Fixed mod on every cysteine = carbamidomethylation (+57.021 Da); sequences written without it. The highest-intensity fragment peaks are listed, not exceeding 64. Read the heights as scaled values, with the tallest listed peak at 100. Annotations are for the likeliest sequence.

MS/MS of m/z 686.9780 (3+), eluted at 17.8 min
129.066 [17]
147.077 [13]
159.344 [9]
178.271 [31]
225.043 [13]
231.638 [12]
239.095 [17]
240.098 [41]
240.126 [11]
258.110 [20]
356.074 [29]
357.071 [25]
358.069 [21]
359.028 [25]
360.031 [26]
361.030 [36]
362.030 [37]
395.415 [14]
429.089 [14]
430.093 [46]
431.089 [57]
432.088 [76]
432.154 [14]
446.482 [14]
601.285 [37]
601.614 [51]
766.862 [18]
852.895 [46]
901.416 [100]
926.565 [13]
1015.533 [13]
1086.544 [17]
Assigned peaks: 1015.533 is y9; 1086.544 is y10 +A; 766.862 is y14(2+); 852.895 is y16(2+) +GD; 901.416 is y17(2+) +P; 258.110 is b2 +EQ; 240.098 is b2-H2O
Peptide: EQPGDDTTEAPQREAEGTK
How sure: 90%
Next best: -
Mods: none
Theoretical neutral mass: 2057.9138 Da
Explained intensity: 28%
Backbone bonds with an ion: 5 of 18
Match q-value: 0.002
Protein match: Protein OS-9 (Os9, Q8K2C7)
Neutral mass: 2057.912 Da
Residues the ladder does not order: E1-Q2, G4-D5, D6-E9, P11-K19

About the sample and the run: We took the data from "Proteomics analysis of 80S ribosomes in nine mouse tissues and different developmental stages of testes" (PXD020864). Sample species: Mus musculus. Recorded for this sample: material: testis; time: adult; extract: 80S ribosome (monosome) proteins. Cleaved with trypsin. Tandem mass spectra were obtained on Orbitrap Fusion Lumos by means of HCD fragmentation.